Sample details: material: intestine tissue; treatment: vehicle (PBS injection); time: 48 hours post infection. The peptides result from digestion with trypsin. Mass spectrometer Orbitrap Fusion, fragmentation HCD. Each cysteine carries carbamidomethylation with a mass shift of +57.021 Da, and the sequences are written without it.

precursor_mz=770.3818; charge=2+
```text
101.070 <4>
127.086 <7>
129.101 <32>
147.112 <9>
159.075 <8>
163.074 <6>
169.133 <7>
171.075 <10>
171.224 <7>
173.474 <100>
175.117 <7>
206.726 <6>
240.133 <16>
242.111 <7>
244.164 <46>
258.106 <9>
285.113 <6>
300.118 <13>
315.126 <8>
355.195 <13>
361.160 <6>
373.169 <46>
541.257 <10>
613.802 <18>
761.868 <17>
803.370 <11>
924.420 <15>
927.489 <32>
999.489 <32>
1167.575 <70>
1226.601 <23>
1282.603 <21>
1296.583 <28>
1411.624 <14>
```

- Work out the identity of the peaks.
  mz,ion
147.112,y1
244.164,y2
803.370,y7
999.489,y9
1167.575,y11
1282.603,y12
373.169,b3
541.257,b5
1296.583,b12
129.101,y1-H2O
355.195,y3-H2O
240.133,b2-H2O
761.868,p-NH3++

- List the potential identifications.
  KEDPAPVTEAEEPK
Estimated probability: 0.99